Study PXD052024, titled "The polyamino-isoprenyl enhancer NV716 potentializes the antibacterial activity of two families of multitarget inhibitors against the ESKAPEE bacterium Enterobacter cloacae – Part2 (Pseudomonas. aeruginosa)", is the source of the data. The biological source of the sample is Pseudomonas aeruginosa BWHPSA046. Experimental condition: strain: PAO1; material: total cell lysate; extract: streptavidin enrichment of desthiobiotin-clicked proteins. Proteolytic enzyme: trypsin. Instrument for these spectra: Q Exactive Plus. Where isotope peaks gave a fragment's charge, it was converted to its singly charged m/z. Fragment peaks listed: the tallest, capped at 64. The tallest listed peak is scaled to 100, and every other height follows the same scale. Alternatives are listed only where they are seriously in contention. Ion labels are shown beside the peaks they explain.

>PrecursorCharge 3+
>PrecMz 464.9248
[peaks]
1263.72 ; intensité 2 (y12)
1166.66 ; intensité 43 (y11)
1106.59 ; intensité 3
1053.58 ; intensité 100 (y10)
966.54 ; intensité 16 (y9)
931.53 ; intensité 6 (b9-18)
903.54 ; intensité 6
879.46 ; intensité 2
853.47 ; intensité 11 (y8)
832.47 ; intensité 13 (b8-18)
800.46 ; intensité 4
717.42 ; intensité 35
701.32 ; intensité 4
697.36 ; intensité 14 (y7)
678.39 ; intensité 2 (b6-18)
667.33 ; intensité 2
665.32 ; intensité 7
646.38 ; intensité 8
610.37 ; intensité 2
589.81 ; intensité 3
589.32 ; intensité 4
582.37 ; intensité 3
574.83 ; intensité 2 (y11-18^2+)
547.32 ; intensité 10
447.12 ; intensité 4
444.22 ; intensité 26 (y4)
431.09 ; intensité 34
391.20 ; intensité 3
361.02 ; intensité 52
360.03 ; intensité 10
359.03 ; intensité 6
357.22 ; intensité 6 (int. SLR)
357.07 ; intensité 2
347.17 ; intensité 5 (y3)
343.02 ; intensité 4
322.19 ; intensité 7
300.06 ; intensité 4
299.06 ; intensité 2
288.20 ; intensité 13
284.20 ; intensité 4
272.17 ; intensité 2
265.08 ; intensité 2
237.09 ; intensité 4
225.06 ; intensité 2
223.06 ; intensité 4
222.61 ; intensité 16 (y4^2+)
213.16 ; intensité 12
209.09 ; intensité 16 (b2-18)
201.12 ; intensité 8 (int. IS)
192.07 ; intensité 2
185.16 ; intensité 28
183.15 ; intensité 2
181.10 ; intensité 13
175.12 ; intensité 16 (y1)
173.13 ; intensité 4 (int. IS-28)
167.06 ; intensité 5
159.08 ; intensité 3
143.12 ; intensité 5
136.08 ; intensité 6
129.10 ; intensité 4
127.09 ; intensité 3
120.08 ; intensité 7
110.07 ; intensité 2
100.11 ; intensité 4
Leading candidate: EPISLRPGVPGDR
Confidence: 99%
Modifications: none
Molecular formula: C60H101N19O19
Explained intensity: 47%
Bonds covered: 9 of 12
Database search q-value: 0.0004
Protein match: Pantothenate synthetase (panC, Q9HV69)
Neutral mass: 1391.753 Da
Residues whose order the peaks leave open: P7-V9, G11-D12